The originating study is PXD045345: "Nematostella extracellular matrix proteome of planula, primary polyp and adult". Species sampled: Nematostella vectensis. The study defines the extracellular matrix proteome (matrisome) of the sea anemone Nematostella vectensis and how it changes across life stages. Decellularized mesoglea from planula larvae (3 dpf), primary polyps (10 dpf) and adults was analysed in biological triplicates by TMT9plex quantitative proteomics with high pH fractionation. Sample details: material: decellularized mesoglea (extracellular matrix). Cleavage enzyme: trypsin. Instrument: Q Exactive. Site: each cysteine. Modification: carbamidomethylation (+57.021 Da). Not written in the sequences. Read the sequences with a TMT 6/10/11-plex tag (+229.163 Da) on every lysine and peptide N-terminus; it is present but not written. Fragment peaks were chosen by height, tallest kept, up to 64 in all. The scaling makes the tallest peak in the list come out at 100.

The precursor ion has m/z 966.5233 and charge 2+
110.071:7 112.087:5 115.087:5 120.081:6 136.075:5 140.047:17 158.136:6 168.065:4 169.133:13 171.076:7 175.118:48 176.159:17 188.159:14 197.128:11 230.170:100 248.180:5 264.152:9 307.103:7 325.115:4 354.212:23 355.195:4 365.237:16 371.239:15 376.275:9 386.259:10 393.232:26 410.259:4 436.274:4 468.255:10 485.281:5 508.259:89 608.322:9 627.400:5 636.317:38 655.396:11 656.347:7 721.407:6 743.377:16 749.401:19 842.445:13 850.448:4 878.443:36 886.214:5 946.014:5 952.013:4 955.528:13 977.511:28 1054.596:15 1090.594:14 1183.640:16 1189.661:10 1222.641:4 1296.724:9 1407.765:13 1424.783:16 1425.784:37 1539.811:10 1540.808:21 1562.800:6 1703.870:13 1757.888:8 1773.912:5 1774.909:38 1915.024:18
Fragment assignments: 175.118 is y1, 371.239 is y3, 485.281 is y4, 656.347 is y6, 743.377 is y7, 842.445 is y8, 955.528 is y9, 1054.596 is y10, 1183.640 is y11, 1296.724 is y12, 1424.783 is y13, 1539.811 is y14, 393.232 is b1, 508.259 is b2, 636.317 is b3, 749.401 is b4, 878.443 is b5, 977.511 is b6, 1090.594 is b7, 1189.661 is b8, 354.212 is y3-NH3, 468.255 is y4-NH3, 1407.765 is y13-NH3, 365.237 is a1, 608.322 is a3, 721.407 is a4, 850.448 is a5, 169.133 is internal-PV-CO, 197.128 is internal-PV, 112.087 is imm(R-NH3), 136.075 is imm(Y), 230.170 is tag ion
Candidate peptides:
1) YDQIEVLVSGNNPVR: 99%
Matched intensity: 67%; Bond coverage: 12 of 14